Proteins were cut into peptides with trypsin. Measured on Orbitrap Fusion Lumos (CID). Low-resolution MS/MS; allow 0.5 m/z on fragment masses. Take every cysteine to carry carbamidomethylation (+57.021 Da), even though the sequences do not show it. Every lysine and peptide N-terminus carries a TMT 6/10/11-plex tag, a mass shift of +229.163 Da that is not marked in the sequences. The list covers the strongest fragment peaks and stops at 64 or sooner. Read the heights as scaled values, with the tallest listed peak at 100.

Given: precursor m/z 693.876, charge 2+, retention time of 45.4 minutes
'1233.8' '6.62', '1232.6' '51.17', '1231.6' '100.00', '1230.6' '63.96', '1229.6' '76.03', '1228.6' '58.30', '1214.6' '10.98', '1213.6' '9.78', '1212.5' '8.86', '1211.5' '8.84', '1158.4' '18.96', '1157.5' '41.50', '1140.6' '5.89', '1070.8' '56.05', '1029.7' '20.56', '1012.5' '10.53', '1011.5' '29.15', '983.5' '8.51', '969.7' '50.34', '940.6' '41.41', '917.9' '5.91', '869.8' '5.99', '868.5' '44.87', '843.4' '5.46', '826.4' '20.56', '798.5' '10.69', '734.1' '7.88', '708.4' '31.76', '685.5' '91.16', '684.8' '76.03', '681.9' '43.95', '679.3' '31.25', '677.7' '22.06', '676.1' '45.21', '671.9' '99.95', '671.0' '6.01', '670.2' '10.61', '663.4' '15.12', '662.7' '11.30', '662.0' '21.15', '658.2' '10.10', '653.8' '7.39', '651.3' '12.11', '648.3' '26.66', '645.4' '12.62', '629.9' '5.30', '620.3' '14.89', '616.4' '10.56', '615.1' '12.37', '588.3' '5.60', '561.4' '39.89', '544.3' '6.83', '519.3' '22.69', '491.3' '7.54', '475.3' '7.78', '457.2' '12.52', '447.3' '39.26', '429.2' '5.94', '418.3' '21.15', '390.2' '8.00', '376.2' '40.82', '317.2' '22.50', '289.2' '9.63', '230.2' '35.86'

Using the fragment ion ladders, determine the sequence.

Neutral precursor mass: 1385.737 Da, from m/z 693.876 at charge 2+.

Start at 19.018 (water plus a proton) and follow the y series from the C-terminus:
y1 376.2: +357.2 = K(+229.16)
y2 447.3: +71.1 = A
y3 561.4: +114.1 = N
y4 708.4: +147.0 = F
y5 868.5: +160.1 = C(+57.02)
y6 969.7: +101.2 = T
Intact peptide (MH+) less the final y ion: 417.0 = a gap that fits G + M, or S + T, after taking off the terminal +229.16 (order open)

b ions: N-terminus first, starting mass one proton (1.007):
b1 317.2: +316.2 = S with the terminal +229.16
b2 418.3: +101.1 = T
b3 519.3: +101.0 = T
b4 679.3: +160.0 = C(+57.02)
b5 826.4: +147.1 = F
b7 1011.5: +185.1 = a gap that fits A + N, or G + Q (order open)
The gap from the last b ion to the whole peptide (MH+, less water) is 357.2, which corresponds to K(+229.16)

Answer: the peptide is STTCFNAK, with calculated mass 1385.738 Da.

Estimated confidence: 99%
Assignments:
mz,ion
289.2,a1
317.2,b1
376.2,y1
390.2,a2
418.3,b2
429.2,y2-H2O
447.3,y2
491.3,a3
519.3,b3
544.3,y3-NH3
561.4,y3
651.3,a4
679.3,b4
684.8,precursor-H2O++
708.4,y4
826.4,b5
868.5,y5
969.7,y6
983.5,a7
1011.5,b7
1012.5,b7 iso1